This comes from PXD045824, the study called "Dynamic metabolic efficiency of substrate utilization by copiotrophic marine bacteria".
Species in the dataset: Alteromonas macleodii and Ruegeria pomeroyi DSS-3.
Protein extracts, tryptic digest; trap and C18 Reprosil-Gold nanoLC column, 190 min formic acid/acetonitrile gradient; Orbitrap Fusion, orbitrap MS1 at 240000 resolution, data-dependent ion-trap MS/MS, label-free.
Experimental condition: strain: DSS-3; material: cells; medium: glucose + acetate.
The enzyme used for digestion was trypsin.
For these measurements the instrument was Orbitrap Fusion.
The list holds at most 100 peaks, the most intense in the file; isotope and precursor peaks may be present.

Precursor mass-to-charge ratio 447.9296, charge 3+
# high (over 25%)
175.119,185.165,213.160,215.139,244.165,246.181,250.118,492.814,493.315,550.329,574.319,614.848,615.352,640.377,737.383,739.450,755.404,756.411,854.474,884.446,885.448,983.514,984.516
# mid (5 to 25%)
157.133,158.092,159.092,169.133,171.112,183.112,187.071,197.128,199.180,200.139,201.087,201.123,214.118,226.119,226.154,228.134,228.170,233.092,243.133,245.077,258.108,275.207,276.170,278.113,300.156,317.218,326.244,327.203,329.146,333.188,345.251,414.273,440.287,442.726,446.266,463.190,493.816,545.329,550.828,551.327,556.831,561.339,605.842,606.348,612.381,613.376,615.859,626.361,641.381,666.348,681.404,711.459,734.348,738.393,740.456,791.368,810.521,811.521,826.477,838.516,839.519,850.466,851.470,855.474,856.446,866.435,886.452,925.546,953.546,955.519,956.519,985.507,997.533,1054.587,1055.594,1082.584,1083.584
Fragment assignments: a2 (215.14), y2-H2O (228.17), b2 (243.13), y2 (246.18), int VAE (300.16), y3 (345.25), y9++ (492.81), y9++ isotope (493.32), y9++ 2nd isotope (493.82), y5 (545.33), y10++ (550.33), y10++ isotope (550.83), y10++ 2nd isotope (551.33), y11-H2O++ (605.84), y11-H2O++ isotope (606.35), y11++ (614.85), y11++ isotope (615.35), y11++ 2nd isotope (615.86), b9 (997.53)
Top candidate: IEDLRAVAEVVK (very high, 99%)
Chemical formula: C59H104N16O19
Error: +0.5 ppm
Cleavages seen: 6 of 11
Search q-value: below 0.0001
Probably mixed in: IVNYLADEFKK (3+, m/z 447.25): b2 (213.16), y2 (275.21), b3 (327.20), y5 (666.35), y6 (737.38), y7 (850.47)